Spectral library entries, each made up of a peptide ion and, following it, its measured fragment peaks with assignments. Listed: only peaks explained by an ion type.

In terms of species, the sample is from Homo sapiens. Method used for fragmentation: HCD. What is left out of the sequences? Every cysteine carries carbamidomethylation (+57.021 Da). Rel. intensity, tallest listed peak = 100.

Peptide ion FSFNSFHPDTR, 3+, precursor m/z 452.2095
110.071 10 H immonium
120.081 100 F immonium
175.119 8 y1
202.082 1 internal NS
207.113 29 a2
217.097 4 b2-H2O
234.124 1 internal FN-CO
235.107 11 b2
259.139 1 y2-NH3
262.118 4 internal FN
276.166 63 y2
285.134 3 internal FH
313.157 6 y5^2
331.138 3 internal SFN-H2O
349.150 4 internal SFN
350.146 3 internal HPD
391.192 3 y3
430.207 4 y7^2
471.216 1 y4-NH3
478.719 1 y8-NH3^2
487.227 7 y8^2
488.246 32 y4
560.763 7 y9^2
604.273 8 y10^2
625.305 19 y5
772.370 8 y6
859.404 9 y7
973.447 6 y8
Reliability: 0.99